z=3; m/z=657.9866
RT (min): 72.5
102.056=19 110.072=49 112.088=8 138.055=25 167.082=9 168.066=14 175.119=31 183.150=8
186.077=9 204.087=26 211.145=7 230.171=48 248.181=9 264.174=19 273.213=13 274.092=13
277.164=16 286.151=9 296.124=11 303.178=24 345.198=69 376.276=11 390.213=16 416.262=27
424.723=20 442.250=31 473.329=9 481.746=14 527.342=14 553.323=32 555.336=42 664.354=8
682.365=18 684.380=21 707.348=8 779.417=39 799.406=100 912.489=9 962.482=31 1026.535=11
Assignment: [TMT6plex]-DPIEDINS[Phospho]PEHIQR
Probability correct: 99%
Modified residues: a TMT 6/10/11-plex tag on the N-terminus and phosphorylation on S8
Chemical formula: C78[13C]4H132N22[15N]O31P
Share of listed intensity explained: 80%
Bonds covered: 13 of 13
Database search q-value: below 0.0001
Organism: Mus musculus
Precursor neutral mass: 1970.938 Da
Order not shown by the fragments: none
Explained peaks:
mz,ion
799.406,b5
345.198,b1
110.072,H immonium
230.171,tag ion
555.336,b3
779.417,y6
553.323,y4
175.119,y1
442.250,b2
962.482,y8-H3PO4
416.262,y3
303.178,y2
684.380,b4
424.723,y7-H3PO4^2
102.056,E immonium
682.365,y5
277.164,y4^2
390.213,y6^2
481.746,y8-H3PO4^2
527.342,a3
1026.535,b7
912.489,b6
286.151,y2-NH3
664.354,y5-H2O
183.150,internal PI-CO
112.088,R-NH3 immonium
211.145,internal PI

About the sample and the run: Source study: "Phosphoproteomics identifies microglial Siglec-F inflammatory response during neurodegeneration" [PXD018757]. The analysed material came from Mus musculus. Conditions of this sample: method: TMT labelled, phosphopeptide enrichment, LC-MS/MS. Protein cleavage by trypsin. Fragmentation = HCD.